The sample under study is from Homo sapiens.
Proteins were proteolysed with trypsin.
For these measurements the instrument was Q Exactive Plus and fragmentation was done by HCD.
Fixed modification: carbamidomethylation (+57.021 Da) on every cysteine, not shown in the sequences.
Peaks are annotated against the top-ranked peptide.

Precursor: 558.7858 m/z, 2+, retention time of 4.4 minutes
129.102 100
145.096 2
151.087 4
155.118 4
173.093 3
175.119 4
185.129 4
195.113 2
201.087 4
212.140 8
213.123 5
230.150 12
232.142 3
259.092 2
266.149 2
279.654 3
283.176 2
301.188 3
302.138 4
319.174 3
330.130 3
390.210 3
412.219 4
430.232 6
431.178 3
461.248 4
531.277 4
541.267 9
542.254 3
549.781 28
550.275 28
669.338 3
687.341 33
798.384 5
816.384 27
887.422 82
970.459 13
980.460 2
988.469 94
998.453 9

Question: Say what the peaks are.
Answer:
  175.119 y(1) +R
  232.142 y(2) +G
  319.174 y(3) +S
  390.210 y(4) +A
  461.248 y(5) +A
  279.654 y(6)++ +P
  687.341 y(7) +E
  816.384 y(8) +E
  887.422 y(9) +A
  988.469 y(10) +T
  230.150 b(2) +KT
  301.188 b(3) +A
  430.232 b(4) +E
  669.338 y(7)-H2O
  970.459 y(10)-H2O
  212.140 b(2)-H2O
  213.123 b(2)-NH3
  283.176 b(3)-H2O
  412.219 b(4)-H2O
  541.267 b(5)-H2O
  542.254 b(5)-NH3
  549.781 parent-H2O++
  550.275 parent-NH3++
  145.096 internal-TA-CO
  173.093 internal-TA
  201.087 internal-AE
  259.092 internal-EE
  330.130 internal-AEE
  431.178 internal-TAEE

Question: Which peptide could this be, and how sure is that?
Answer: KTAEEPAASGR, very high

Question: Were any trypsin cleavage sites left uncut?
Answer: The number of missed sites is 1: after K1.

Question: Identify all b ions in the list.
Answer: b2, b3 and b4.

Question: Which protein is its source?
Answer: Inner centromere protein (INCENP, Q9NQS7), residues 342 to 352.

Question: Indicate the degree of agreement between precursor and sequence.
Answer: The m/z calculates to 558.7858, so the error is 0.0 ppm.